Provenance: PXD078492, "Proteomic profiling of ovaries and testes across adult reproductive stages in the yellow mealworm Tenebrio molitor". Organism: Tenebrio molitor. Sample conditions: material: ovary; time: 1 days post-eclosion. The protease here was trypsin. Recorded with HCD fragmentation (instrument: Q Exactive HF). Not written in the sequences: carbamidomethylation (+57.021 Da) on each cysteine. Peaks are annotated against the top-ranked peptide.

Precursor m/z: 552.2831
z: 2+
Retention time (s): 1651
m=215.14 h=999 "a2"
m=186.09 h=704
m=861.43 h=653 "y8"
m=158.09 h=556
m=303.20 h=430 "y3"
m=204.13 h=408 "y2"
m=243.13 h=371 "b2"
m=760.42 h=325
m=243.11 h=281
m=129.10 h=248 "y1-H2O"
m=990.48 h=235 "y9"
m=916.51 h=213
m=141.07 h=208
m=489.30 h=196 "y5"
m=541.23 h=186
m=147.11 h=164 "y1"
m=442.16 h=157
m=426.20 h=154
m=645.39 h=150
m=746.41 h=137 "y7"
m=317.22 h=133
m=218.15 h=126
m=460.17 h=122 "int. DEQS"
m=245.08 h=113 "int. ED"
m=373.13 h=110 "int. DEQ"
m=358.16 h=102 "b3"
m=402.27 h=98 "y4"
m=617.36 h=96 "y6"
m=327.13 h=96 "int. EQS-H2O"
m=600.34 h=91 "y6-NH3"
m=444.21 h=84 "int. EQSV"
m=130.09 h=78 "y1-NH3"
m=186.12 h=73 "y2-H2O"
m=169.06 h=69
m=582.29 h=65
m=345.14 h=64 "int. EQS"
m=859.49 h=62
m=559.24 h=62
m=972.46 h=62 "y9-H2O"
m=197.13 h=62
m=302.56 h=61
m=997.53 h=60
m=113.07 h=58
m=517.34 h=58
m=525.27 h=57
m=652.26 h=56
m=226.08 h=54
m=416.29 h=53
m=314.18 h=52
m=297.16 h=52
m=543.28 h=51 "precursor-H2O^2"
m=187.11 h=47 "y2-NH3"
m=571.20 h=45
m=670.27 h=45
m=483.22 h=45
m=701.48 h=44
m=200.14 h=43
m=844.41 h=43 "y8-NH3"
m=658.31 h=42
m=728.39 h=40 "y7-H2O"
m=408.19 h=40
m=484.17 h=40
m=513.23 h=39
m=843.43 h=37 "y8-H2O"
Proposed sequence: LEDEQSVVGK (confidence 0.99)
Mods: none
Molecular formula: C46H78N12O19
Error: +0.9 ppm
Explained intensity: 54%
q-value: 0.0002
Measured neutral mass: 1102.552 Da
Another precursor seems to contribute: NAGVDGATVVAK (2+), giving 186.09 [b2], 218.15 [y2], 243.11 [b3], 317.22 [y3], 416.29 [y4], 517.34 [y5], 645.39 [y7], 760.42 [y8], 859.49 [y9], 916.51 [y10]